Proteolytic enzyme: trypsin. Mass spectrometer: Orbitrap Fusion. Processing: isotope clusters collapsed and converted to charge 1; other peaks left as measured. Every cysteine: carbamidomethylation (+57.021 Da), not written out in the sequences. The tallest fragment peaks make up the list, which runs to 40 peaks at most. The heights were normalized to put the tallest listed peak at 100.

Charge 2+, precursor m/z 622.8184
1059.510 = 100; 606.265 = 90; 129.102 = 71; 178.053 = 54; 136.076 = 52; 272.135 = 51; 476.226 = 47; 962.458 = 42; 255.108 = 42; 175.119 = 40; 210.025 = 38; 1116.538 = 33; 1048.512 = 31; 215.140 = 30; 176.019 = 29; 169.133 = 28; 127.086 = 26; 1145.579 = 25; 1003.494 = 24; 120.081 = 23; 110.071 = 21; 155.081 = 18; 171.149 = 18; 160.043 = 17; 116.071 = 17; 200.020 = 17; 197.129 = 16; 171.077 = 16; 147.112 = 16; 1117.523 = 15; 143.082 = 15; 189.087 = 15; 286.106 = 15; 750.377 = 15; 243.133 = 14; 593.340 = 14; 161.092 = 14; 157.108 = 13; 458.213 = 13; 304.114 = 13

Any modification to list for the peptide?
Nope.

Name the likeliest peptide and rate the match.
KGPPDLDEAFR [very strong]

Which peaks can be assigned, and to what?
120.08 (F immonium) | 157.11 (y1-H2O) | 175.12 (y1) | 750.38 (y6) | 962.46 (y8) | 1059.51 (y9) | 1116.54 (y10)

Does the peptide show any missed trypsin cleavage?
Number missed: 1, directly after K1.

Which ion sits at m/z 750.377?
m/z 750.377, ion y6, the last 6 residues (LDEAFR), charge 1+.